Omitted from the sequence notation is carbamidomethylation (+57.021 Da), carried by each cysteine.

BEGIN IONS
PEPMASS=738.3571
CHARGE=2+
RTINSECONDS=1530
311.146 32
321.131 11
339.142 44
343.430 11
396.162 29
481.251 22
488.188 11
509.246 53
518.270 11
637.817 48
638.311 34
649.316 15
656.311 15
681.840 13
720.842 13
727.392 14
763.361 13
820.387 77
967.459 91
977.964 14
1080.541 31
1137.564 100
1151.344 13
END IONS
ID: GGSHGLFGNSTAQSR
Reliability: high, 99%
Calculated mass: 1474.6913 Da
Error: +5.7 ppm
Explained intensity: 86%
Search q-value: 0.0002
Species: Homo sapiens
Stretches of unproven order: G1-S3, S10-R15
Identified fragments:
y6	649.316
y7	763.361
y8	820.387
y9	967.459
y10	1080.541
y11	1137.564
y12++	637.817
b4	339.142
b5	396.162
b6	509.246
b7	656.311
b4-H2O	321.131
b7-H2O	638.311
a4	311.146
a6	481.251

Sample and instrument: Organism of origin: Homo sapiens. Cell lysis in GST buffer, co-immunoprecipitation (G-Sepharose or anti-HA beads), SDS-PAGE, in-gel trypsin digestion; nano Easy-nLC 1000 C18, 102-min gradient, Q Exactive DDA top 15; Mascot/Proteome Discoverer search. Recorded for this sample: strain: HEK293T; material: cells; genotype: HER2 overexpression. Digestion was done with trypsin. Spectra were recorded on Q Exactive using HCD fragmentation.